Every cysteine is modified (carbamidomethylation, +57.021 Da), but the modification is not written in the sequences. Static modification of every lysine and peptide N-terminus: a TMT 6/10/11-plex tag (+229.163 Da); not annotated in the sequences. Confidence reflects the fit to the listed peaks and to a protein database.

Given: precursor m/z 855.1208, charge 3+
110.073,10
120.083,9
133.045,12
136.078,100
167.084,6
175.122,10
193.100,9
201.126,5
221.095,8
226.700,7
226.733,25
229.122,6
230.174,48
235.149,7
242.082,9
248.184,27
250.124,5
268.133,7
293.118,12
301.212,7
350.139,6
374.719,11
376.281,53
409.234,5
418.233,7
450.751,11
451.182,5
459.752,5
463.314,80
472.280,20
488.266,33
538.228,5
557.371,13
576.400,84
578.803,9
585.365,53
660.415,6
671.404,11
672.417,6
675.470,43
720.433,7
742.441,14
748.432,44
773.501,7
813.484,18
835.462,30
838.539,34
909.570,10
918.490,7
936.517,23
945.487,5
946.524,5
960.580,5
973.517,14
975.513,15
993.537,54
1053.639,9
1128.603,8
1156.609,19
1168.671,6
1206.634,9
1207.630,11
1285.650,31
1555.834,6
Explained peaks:
175.122: y1
660.415: y6
773.501: y7
1206.634: y11
301.212: b1
671.404: b4
742.441: b5
813.484: b6
973.517: b7
133.045: imm C(cam)
230.174: whole tag
672.417: b4 isotope
1207.630: y11 isotope
Proposed sequence: AQLEAACPSTVSCADIVTLATR, probable
Molecular formula: C104[13C]4H184N29[15N]O37S2
Calculated mass: 2562.2985 Da
Error: +16.4 ppm
Cleavages seen: 9 of 21
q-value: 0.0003
From protein: Peroxidase 57 (PER57, Q43729)
Species: Arabidopsis thaliana
Measured neutral mass: 2562.341 Da
Residues whose order the peaks leave open: Q2-E4, P8-V11, S12-D15, V17-T21

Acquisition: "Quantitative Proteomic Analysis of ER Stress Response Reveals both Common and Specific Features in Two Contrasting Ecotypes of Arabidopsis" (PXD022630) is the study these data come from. Sample: Arabidopsis thaliana. The sample: material: whole seedlings. Protein digestion was performed with trypsin. MS instrument: Q Exactive | fragmentation: HCD.